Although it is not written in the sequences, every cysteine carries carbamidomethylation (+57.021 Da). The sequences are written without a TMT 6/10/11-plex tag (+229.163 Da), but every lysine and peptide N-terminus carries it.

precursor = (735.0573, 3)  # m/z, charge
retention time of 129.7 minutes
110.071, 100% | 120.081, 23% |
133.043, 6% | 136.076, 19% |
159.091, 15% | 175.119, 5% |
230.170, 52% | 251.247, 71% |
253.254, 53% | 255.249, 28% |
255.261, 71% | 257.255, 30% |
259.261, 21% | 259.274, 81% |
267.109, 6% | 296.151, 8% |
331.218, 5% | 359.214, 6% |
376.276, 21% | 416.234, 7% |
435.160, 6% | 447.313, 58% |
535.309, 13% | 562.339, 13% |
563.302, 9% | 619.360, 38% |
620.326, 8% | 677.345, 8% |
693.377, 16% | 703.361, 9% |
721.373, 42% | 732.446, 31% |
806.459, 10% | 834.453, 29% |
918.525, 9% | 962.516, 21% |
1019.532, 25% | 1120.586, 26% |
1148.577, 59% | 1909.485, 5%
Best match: EGFGTLQGEHWLGN(deam)AK, near certain, 99%
Error: +1.2 ppm | Explained intensity: 61% | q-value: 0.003 | Observed mass: 2202.150 Da | Stretches of unproven order: none
Fragment assignments: Imm-H = 110.071, Imm-F = 120.081, Imm-W = 159.091, tag ion = 230.170, int(EH) = 267.109, a1 = 331.218, b1 = 359.214, y1 = 376.276, b2 = 416.234, y2 = 447.313, a3 = 535.309, y3 = 562.339, b3 = 563.302, y4 = 619.360, b4 = 620.326, a5 = 693.377, b5-H2O = 703.361, b5 = 721.373, y5 = 732.446, a6 = 806.459, b6 = 834.453, y6 = 918.525, b7 = 962.516, b8 = 1019.532, a9 = 1120.586, b9 = 1148.577

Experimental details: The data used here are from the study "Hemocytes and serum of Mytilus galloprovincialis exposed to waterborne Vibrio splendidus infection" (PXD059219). Taxonomy: Mytilus galloprovincialis. Sample details: run type: fraction series; material: hemocytes; tmt mix: 5 control and 5 Vibrio splendidus infected pools; fraction: high pH fraction 5. Digested with trypsin. Note that the instrument was LTQ Orbitrap Elite.